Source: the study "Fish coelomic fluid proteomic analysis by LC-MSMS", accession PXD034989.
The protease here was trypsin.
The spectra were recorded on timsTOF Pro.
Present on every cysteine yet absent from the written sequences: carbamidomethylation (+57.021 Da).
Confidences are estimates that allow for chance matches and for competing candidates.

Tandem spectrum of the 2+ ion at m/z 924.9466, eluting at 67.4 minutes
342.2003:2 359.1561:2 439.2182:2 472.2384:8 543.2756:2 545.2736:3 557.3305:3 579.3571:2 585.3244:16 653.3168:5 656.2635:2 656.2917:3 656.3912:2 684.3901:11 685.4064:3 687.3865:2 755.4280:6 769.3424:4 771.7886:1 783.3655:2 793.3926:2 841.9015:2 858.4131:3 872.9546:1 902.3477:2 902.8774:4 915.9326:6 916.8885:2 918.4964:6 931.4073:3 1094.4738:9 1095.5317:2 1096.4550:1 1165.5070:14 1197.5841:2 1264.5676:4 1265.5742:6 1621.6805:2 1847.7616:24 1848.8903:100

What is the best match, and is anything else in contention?
DKDLLVAYYDVDYEK
Match confidence: 0.99
Runners-up: none

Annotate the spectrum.
342.2003 = internal DLL, 359.1561 = b3, 439.2182 = y3, 472.2384 = b4, 557.3305 = a5, 585.3244 = b5, 653.3168 = y5, 684.3901 = b6, 755.4280 = b7, 858.4131 = y14-H2O^2, 915.9326 = parent-H2O^2, 918.4964 = b8, 931.4073 = y7, 1094.4738 = y8, 1165.5070 = y9, 1264.5676 = y10, 1848.8903 = parent

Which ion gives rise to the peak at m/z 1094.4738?
mz=1094.4738; ion=y8; description=the last 8 residues (YYDVDYEK), charge 1+

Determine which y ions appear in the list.
y3, y5, y7, y8, y9 and y10.

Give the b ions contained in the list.
b3, b4, b5, b6, b7 and b8.